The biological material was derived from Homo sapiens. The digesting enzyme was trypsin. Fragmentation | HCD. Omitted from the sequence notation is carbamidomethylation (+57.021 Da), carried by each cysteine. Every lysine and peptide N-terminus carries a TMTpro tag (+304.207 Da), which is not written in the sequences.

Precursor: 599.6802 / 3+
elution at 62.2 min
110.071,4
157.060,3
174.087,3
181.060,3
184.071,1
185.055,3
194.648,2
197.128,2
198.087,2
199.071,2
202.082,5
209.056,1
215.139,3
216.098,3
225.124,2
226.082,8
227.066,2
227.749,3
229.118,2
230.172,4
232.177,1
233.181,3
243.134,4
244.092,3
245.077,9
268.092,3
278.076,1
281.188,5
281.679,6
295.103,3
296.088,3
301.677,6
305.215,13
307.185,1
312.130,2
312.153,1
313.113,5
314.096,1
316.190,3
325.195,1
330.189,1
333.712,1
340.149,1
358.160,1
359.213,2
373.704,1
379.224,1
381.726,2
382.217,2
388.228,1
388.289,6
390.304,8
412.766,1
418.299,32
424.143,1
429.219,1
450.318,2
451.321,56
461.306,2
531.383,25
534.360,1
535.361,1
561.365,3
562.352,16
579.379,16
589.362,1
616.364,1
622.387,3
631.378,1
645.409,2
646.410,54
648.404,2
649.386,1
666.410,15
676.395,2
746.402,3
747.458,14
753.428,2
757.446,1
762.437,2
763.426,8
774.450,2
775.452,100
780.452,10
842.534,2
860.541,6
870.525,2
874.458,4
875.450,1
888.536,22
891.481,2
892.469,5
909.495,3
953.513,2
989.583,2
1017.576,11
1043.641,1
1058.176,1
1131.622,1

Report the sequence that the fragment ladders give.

The precursor ion (m/z 599.6802, charge 3+) has a neutral mass of 1796.019 Da.

We read the y series from the C-terminus, starting from water plus a proton (19.018):
y1 451.321: +432.303 = K(+304.21)
y2 579.379: +128.058 = Q
y3 666.410: +87.031 = S
y4 780.452: +114.042 = N
y5 909.495: +129.043 = E
Between the last y ion and the whole peptide (MH+): 887.53 = a gap, left open

b series, N-terminal end first, starting from the mass of a proton (1.007):
b1 418.299: +417.292 = L/I with the terminal +304.21
b2 531.383: +113.084 = L/I
b3 646.410: +115.027 = D
b4 775.452: +129.042 = E
b5 888.536: +113.084 = L/I
b6 1017.576: +129.040 = E
b7 1131.622: +114.046 = N
(MH+ - H2O) less the final b ion: 647.39 = a gap, left open

The peptide matched here is LIDELENSQK; its mass is calculated as 1796.018 Da. The steps do not tell L from I, so the letters chosen there are not shown by the ladders.

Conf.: 99%
Interpreted peaks: 451.32 is y_1, 579.38 is y_2, 666.41 is y_3, 333.71 is y_3 2+, 780.45 is y_4, 909.50 is y_5, 418.30 is b_1, 531.38 is b_2, 646.41 is b_3, 775.45 is b_4, 888.54 is b_5, 1017.58 is b_6, 1131.62 is b_7, 561.37 is y_2-H2O, 562.35 is y_2-NH3, 281.68 is y_2-NH3 2+, 648.40 is y_3-H2O, 649.39 is y_3-NH3, 325.20 is y_3-NH3 2+, 762.44 is y_4-H2O, 763.43 is y_4-NH3, 381.73 is y_4-H2O 2+, 382.22 is y_4-NH3 2+, 891.48 is y_5-H2O, 892.47 is y_5-NH3, 757.45 is b_4-H2O, 870.53 is b_5-H2O, 390.30 is a_1, 747.46 is a_4, 860.54 is a_5, 989.58 is a_6, 174.09 is internal NS-CO, 184.07 is internal NS-H2O, 198.09 is internal SQ-H2O, 202.08 is internal NS, 215.14 is internal EL-CO, 216.10 is internal SQ, 225.12 is internal EL-H2O, 226.08 is internal EN-H2O, 227.07 is internal DE-H2O, 229.12 is internal ID, 243.13 is internal EL, 244.09 is internal EN, 245.08 is internal DE, 340.15 is internal IDE-H2O, 358.16 is internal IDE, 305.22 is intact tag